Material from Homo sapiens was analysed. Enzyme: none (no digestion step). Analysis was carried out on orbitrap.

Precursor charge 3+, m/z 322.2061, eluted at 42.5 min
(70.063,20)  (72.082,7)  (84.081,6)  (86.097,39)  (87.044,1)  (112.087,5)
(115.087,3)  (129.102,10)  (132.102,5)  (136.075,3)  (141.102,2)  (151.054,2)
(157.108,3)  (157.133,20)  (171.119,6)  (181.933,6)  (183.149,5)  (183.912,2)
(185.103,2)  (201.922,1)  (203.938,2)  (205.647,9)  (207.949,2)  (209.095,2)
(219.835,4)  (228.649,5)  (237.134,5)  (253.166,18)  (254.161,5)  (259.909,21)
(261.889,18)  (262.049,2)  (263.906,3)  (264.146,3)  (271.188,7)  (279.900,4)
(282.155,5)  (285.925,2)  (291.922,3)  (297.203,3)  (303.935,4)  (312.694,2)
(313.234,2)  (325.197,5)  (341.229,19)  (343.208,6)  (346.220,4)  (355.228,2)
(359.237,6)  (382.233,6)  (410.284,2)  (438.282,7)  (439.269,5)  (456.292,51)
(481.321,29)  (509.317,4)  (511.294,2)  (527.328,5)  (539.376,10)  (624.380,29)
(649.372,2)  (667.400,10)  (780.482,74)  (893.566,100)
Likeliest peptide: ALRPAPRAL
Confidence: 99%
Could also be: none in contention
Modified residues: none; Elemental formula: C43H77N15O10; Calculated monoisotopic mass: 963.5978 Da; Mass error: -1.4 ppm; Explained intensity: 66%; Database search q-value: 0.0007; Stretches of unproven order: R7-A8
Explained peaks:
| m/z | ion |
|---|---|
| 132.102 | y(1) |
| 359.237 | y(3) |
| 456.292 | y(4) |
| 228.649 | y(4)++ |
| 527.328 | y(5) |
| 624.380 | y(6) |
| 312.694 | y(6)++ |
| 780.482 | y(7) |
| 893.566 | y(8) |
| 341.229 | b(3) |
| 171.119 | b(3)++ |
| 438.282 | b(4) |
| 509.317 | b(5) |
| 439.269 | y(4)-NH3 |
| 382.233 | y(7)-NH3++ |
| 157.133 | a(2) |
| 313.234 | a(3) |
| 410.284 | a(4) |
| 481.321 | a(5) |
| 254.161 | internal-RP |
| 325.197 | internal-RPA |
| 86.097 | imm L/I |
| 112.087 | imm R-NH3 |